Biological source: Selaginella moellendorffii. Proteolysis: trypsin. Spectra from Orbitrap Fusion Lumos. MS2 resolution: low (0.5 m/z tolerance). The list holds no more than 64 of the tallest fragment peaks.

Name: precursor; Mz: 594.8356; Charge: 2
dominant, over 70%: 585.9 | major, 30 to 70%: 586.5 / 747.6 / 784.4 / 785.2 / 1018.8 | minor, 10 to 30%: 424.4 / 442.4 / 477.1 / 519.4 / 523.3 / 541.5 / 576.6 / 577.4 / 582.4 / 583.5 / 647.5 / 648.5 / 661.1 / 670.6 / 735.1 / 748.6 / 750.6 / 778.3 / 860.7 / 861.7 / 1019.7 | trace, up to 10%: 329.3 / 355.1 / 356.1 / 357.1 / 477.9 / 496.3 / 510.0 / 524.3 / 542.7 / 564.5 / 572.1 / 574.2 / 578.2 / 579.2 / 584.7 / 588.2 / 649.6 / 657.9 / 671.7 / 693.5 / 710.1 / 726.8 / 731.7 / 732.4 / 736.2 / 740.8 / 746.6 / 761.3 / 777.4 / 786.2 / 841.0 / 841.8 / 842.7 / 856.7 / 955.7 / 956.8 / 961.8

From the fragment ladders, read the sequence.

The 2+ precursor at m/z 594.8356 corresponds to a neutral mass of 1187.657 Da.

Stepping through the y ions from the C-terminus, beginning from water plus a proton (19.018):
y? 519.4: +500.4 = a gap, left open
y? 648.5: +129.1 = E
y? 747.6: +99.1 = V
y? 860.7: +113.1 = L/I
y? 961.8: +101.1 = T
y? 1018.8: +57.0 = G
End of the y ladder to MH+: 169.9 = perhaps A + V, or G + L/I (order unknown)

From a start of one proton (1.007), the b ions read from the N-terminal end:
b? 329.3: +328.3 = a gap, left open
b? 442.4: +113.1 = L/I
b? 541.5: +99.1 = V
b? 670.6: +129.1 = E
b? 856.7: +186.1 = W
b? 955.7: +99.0 = V
(MH+ - H2O) less the final b ion: 215.0 = perhaps K/Q + S, or N + T (order unknown)

That gives [169.9]GTLVEWV[215.0]; these steps do not settle the rest. Read L as L or I.

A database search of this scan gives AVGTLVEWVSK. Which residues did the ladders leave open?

- AV: calculated 170.106, observed 169.9
- SK: calculated 215.127, observed 215.0
Whole peptide: calculated 1187.655 Da, measured 1187.657.

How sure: 0.99
Interpreted peaks: 519.4 -> y4, 648.5 -> y5, 747.6 -> y6, 860.7 -> y7, 961.8 -> y8, 1018.8 -> y9, 510.0 -> y9(2+), 329.3 -> b4, 442.4 -> b5, 541.5 -> b6, 670.6 -> b7, 856.7 -> b8, 955.7 -> b9, 842.7 -> y7-H2O, 424.4 -> b5-H2O, 585.9 -> precursor-H2O(2+), 542.7 -> b6 iso1, 649.6 -> y5 iso1, 671.7 -> b7 iso1, 748.6 -> y6 iso1, 861.7 -> y7 iso1, 956.8 -> b9 iso1, 1019.7 -> y9 iso1